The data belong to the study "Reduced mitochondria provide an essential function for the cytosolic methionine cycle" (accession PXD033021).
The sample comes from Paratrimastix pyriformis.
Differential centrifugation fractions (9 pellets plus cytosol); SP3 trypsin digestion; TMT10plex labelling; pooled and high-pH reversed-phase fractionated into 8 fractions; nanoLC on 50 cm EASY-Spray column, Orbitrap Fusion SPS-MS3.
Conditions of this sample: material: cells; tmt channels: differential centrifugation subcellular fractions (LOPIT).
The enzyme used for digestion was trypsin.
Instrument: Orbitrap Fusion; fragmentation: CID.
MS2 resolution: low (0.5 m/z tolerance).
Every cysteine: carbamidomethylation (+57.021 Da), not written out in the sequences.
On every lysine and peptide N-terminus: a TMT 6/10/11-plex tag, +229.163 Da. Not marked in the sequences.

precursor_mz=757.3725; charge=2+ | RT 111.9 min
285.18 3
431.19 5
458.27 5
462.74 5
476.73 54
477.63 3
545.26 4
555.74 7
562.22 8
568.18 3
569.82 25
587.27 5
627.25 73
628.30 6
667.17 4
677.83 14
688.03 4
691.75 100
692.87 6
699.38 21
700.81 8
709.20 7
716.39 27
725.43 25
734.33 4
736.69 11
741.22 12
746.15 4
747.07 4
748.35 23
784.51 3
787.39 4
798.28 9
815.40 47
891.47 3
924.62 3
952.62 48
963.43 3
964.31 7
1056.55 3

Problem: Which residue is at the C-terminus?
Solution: L/I = leucine or isoleucine.

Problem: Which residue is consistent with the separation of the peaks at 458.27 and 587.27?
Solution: The peaks are 129.00 apart, matching glutamate (E) with residue mass 129.04.

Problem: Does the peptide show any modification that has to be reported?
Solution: None.

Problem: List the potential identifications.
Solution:
  VEEEVHWDEL, 99%

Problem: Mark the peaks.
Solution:
458.27 → b2
476.73 → b6^2+
562.22 → y4
569.82 → b7^2+
587.27 → b3
627.25 → b8^2+
691.75 → b9^2+
699.38 → y5
716.39 → b4
748.35 → precursor-H2O^2+
787.39 → a5
798.28 → y6
815.40 → b5
952.62 → b6
1056.55 → y8

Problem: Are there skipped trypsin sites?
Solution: No, none.